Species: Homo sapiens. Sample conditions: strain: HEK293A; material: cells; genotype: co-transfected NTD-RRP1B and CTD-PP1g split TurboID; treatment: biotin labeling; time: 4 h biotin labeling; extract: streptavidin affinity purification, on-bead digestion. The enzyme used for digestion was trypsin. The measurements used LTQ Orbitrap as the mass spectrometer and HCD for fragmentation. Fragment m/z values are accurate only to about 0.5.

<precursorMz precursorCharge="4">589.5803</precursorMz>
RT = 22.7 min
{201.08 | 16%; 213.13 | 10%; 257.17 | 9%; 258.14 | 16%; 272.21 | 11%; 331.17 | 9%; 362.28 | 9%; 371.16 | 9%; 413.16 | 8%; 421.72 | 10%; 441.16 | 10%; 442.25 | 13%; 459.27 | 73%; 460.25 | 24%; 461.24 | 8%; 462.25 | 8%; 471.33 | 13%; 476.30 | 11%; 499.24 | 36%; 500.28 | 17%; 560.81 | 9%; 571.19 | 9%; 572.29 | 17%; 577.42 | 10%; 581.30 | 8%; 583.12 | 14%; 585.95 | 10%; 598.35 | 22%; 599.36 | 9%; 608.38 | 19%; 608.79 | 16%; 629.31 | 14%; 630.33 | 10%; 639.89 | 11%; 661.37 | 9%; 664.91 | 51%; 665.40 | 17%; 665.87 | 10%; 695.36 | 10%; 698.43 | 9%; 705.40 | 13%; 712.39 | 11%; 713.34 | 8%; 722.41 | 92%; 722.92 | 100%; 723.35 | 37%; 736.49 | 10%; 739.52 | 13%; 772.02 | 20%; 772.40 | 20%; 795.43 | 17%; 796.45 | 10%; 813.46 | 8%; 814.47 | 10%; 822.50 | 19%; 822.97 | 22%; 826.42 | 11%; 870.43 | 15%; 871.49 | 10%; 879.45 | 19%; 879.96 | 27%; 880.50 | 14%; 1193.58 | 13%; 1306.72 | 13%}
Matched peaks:
- y10++, 608.38
- y11++ +I, 664.91
- y12++ +D, 722.41
- y13++ +V, 772.40
- y14++ +T, 822.50
- y15++ +N, 879.96
- b5, 499.24
- b6 +V, 598.35
- b7 +N, 712.39
- b8 +T, 813.46
- b11++ +VDI, 571.19
- y7-NH3, 826.42
- b7-NH3, 695.36
- b8-H2O, 795.43
- a5, 471.33
- b6 iso1, 599.36
Best candidate: KAEAVVNTVDISEREKVAQLR
Probability correct: 0.99
Mods: none
Monoisotopic mass: 2354.2918 Da
Intensity explained: 33%
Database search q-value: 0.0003
Protein's organism: Homo sapiens